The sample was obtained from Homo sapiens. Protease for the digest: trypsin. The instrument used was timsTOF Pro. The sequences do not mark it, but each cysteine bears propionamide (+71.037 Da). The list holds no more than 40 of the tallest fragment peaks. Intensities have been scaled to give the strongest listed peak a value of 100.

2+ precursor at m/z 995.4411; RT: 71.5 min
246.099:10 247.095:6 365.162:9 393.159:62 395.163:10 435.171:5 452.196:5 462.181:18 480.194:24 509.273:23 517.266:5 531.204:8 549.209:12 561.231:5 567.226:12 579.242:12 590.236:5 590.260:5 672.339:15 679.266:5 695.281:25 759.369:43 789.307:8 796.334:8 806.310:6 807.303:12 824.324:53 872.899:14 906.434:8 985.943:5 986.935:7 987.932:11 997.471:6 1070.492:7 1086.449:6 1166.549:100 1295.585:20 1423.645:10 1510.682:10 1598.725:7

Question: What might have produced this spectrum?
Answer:
  CAFSSQEPYFSYSGAFK (0.99)

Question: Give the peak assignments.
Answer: [(365.162, "a3"), (393.159, "b3"), (452.196, "a4"), (462.181, "b4-H2O"), (480.194, "b4"), (509.273, "y5"), (549.209, "b5-H2O"), (561.231, "internal YFSY"), (567.226, "b5"), (672.339, "y6"), (695.281, "b6"), (759.369, "y7"), (796.334, "a7"), (806.310, "b7-H2O"), (807.303, "b7-NH3"), (824.324, "b7"), (872.899, "y15(2+)"), (906.434, "y8"), (986.935, "prec-NH3(2+)"), (1166.549, "y10"), (1295.585, "y11"), (1423.645, "y12"), (1510.682, "y13")]